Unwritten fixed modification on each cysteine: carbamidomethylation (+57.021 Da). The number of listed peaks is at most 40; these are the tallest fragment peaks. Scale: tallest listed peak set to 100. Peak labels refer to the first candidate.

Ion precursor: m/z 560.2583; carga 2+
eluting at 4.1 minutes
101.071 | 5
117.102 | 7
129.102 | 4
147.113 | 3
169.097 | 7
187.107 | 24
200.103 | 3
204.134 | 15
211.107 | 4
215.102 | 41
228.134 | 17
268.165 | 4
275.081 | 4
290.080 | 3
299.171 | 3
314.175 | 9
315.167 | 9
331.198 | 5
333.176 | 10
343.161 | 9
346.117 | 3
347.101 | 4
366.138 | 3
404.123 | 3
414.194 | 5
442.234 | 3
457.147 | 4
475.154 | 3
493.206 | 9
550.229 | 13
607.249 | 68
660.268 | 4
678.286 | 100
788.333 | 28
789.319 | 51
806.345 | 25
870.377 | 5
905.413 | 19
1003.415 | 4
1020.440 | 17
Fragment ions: y1 at 147.113; y2 at 204.134; y3 at 333.176; y4 at 493.206; y5 at 550.229; y6 at 607.249; y7 at 678.286; y8 at 806.345; y9 at 905.413; y10 at 1020.440; b2 at 215.102; b4 at 442.234; y1-H2O at 129.102; y3-H2O at 315.167; y8-H2O at 788.333; y8-NH3 at 789.319; y10-NH3 at 1003.415; a2 at 187.107; internal QA at 200.103; internal VQ at 228.134; internal GGC at 275.081; internal CE at 290.080; internal VQA at 299.171; internal DVQ at 343.161; internal AGGC at 346.117; internal GCE at 347.101; internal GGCE at 404.123; internal DVQA at 414.194; imm. Q at 101.071
What it could be: {"VDVQAGGCEGK": "very high"}
Modifications: only the fixed ones
Error: -0.5 ppm
Matched intensity: 90%
Backbone bonds with an ion: 10 of 10
Precursor neutral mass: 1118.502 Da

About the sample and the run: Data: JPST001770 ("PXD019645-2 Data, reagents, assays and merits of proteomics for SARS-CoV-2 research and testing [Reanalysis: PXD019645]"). Proteolysis was carried out with trypsin. Spectrometer: Orbitrap Fusion Lumos.